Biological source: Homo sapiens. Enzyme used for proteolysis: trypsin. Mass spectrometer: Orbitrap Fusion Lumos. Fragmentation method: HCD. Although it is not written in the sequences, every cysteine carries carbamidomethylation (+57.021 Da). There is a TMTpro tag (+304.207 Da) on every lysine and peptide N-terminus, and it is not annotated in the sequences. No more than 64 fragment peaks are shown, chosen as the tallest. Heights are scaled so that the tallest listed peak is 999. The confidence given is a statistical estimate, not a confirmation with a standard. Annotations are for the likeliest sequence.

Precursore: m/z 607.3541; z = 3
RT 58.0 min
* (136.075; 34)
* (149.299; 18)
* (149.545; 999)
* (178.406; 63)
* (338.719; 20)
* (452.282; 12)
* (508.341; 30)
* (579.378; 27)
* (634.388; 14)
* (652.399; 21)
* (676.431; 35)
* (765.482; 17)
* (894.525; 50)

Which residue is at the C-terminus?
K, lysine.

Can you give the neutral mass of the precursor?
A neutral mass of 1819.040 Da follows from (m/z − 1.00728) × 3.

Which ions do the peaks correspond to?
y2+ at 508.34 | y3+ at 579.38 | y4+ at 676.43 | y4++ at 338.72 | b1+ at 452.28 | b3+ at 652.40 | b4+ at 765.48 | b5+ at 894.53 | b3-H2O+ at 634.39 | imm(Y) at 136.08

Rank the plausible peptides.
1. FLSLEYSPAGK (0.99)

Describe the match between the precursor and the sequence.
The calculated m/z is 607.3532, so the error is +1.5 ppm.

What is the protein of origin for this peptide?
Rho GTPase-activating protein 39 (ARHGAP39, Q9C0H5), residues 382 to 392.

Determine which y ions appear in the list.
y2, y3 and y4.